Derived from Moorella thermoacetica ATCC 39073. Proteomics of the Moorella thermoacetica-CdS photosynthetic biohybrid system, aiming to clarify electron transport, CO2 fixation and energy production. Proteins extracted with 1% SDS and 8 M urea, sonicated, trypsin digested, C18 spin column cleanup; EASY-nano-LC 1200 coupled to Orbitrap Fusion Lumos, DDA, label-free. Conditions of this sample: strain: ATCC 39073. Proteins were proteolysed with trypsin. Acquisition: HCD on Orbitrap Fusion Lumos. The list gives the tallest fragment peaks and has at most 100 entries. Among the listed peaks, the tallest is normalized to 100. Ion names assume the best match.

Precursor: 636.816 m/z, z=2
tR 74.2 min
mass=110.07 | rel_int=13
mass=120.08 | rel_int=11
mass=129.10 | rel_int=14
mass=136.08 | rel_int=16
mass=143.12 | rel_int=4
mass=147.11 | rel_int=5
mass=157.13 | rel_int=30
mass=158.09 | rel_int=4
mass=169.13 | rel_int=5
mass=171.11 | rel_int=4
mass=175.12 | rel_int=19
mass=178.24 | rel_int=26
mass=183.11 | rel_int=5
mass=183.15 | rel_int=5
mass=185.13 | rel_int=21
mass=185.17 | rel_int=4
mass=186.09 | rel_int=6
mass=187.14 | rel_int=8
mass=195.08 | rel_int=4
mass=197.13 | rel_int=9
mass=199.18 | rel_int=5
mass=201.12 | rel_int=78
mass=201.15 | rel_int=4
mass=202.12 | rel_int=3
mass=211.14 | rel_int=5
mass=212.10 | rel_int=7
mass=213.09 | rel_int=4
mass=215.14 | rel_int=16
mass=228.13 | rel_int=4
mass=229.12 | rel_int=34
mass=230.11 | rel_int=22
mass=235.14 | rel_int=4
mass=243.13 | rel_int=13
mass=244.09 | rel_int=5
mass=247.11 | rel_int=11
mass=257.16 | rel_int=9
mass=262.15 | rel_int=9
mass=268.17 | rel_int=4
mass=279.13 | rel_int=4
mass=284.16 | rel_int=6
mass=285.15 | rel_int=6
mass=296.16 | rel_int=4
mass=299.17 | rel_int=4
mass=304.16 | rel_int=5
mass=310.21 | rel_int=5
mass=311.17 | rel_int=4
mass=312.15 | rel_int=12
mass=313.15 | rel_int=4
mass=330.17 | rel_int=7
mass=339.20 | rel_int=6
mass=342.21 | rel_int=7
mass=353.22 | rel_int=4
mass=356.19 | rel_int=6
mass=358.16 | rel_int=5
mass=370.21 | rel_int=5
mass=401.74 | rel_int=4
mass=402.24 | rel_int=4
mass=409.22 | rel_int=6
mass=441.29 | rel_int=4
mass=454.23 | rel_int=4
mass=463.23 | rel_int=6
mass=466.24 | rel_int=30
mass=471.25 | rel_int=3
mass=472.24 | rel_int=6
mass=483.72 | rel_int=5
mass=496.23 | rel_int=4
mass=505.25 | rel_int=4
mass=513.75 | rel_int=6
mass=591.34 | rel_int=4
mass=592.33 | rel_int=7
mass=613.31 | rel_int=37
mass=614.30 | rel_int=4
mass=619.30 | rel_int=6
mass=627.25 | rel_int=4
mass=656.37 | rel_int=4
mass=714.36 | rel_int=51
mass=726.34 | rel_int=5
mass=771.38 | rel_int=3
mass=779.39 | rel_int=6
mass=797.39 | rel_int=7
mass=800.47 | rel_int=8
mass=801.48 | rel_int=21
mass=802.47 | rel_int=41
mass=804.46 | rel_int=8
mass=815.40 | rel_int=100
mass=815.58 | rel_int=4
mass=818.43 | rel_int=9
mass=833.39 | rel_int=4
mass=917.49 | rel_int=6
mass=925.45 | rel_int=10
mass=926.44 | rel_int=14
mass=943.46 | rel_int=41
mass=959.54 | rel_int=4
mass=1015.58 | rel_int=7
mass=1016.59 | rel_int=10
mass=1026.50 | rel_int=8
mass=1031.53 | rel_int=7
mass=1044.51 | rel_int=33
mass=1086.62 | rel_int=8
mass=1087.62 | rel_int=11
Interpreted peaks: y1 +R 175.12 | y2 +S 262.15 | y3 +F 409.22 | y4 +G 466.24 | y5 +F 613.31 | y6 +T 714.36 | y7 +T 815.40 | y8 +Q 943.46 | y9 +T 1044.51 | b2 +DL 229.12 | b3 +T 330.17 | y1-17 158.09 | y7-18 797.39 | y8-18 925.45 | y8-17 926.44 | y8-18^2+ 463.23 | y9-18 1026.50 | y9-18^2+ 513.75 | b3-18 312.15 | a2 201.12 | internal LT-28 187.14 | internal LT-18 197.13 | internal TQ-18 212.10 | internal LT 215.14 | internal TQ 230.11 | immonium F 120.08
Interpretation: DLTQTTFGFSR
Probability: 99%
Runners-up: none
Cleavages seen: 9 of 10 | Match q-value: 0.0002 | Measured neutral mass: 1271.617 Da | Termini: one end was not made by the enzyme | Residues the ladder does not order: D1-L2